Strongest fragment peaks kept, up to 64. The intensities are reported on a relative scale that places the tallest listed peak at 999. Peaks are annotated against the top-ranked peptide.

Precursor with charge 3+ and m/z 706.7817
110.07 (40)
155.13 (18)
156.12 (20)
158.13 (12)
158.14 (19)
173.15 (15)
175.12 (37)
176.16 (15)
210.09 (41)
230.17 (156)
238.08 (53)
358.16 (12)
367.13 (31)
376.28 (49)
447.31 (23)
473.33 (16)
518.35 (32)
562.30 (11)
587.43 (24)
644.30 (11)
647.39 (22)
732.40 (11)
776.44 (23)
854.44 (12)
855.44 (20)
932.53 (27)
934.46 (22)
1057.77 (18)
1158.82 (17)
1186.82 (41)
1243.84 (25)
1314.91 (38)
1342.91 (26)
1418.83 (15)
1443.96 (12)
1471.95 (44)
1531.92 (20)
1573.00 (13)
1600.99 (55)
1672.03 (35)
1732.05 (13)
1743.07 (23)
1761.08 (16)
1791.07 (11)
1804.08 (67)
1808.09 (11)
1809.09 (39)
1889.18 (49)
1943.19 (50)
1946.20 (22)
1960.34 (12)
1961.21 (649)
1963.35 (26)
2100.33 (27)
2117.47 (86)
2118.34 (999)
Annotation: y1 at 376.28, y2 at 447.31, y3 at 518.35, y4 at 647.39, y5 at 776.44, y7 at 932.53, y9 at 1418.83, y10 at 1531.92, b1 at 587.43, b3 at 1057.77, b4 at 1186.82, b5 at 1243.84, b6 at 1342.91, b7 at 1471.95, b8 at 1600.99, b9 at 1672.03, b10 at 1743.07, a4 at 1158.82, a6 at 1314.91, a7 at 1443.96, a8 at 1573.00, precursor at 2118.34, whole tag at 230.17
Top hit: [TMT6plex]-K[TMT6plex]IK[TMT6plex]EGVEEAAK[TMT6plex]
Probability: 99%
PTMs: a TMT 6/10/11-plex tag on the N-terminus, a TMT 6/10/11-plex tag on K1, a TMT 6/10/11-plex tag on K3 and a TMT 6/10/11-plex tag on K11 | Calculated monoisotopic mass: 2117.3231 Da | Precursor mass error: +0.1 ppm | Matched intensity: 54% | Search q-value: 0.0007 | Taxon: Homo sapiens | Neutral mass: 2117.323 Da | Residues the ladder does not order: none

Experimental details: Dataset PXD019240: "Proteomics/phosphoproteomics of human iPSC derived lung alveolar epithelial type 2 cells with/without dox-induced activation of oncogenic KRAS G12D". This sample is of Homo sapiens origin. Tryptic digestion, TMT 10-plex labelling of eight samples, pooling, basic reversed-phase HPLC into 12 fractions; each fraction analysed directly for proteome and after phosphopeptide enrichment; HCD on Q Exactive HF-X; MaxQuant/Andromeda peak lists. The sample: strain: iPSC line with NKX2-1 GFP and SFTPC tdTomato reporters; material: iPSC-derived alveolar epithelial type 2 cells; genotype: doxycycline-inducible KRAS G12D in AAVS1; extract: whole proteome; tmt mix: doxycycline vs vehicle. Digestion of the proteins employed trypsin. Instrument for these spectra: Q Exactive HF-X. Processing: isotope clusters collapsed and converted to charge 1; other peaks left as measured.